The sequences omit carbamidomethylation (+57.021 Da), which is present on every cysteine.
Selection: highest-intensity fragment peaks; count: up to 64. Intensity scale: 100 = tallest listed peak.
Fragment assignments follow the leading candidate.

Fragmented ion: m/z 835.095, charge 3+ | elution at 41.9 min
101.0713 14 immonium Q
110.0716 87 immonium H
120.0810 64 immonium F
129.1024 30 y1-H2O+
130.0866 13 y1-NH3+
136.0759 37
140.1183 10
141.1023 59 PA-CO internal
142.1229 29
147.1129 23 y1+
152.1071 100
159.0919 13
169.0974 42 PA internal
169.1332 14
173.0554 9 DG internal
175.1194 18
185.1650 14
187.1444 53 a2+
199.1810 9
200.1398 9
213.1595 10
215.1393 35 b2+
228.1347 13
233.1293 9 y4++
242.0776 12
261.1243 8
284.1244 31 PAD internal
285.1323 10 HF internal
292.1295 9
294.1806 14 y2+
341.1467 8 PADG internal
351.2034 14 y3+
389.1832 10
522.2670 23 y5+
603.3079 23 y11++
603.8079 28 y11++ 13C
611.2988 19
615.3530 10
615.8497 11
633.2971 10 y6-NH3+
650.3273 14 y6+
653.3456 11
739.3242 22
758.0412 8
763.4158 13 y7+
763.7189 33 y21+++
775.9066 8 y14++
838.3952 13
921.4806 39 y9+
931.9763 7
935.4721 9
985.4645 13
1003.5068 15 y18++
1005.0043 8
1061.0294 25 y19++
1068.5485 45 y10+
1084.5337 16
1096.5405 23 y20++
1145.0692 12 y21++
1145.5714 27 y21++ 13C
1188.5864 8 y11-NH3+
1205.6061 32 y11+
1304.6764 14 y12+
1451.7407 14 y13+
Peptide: ITPADGSK(+68.03)DVFVHFSAIQGNGFK (90%)
Molecular formula: C115H171N29O34 | Calculated mass: 2502.2543 Da | Explained intensity: 66% | Cleavages seen: 17 of 22 | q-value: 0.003 | Source protein: Cold shock-like protein CspC (cspC, P0A9Y8) | Taxon: Escherichia coli | Measured neutral mass: 2502.263 Da | Residues the ladder does not order: I1-T2, G6-D9, S15-A16

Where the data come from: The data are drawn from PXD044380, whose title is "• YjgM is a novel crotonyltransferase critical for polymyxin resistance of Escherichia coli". The sample analysed here came from Escherichia coli. Experimental condition: material: whole-cell protein; genotype: wild type; extract: crotonyl-lysine peptide enrichment. Protease used: trypsin. Instrument used: Q Exactive. Fragmentation used: HCD.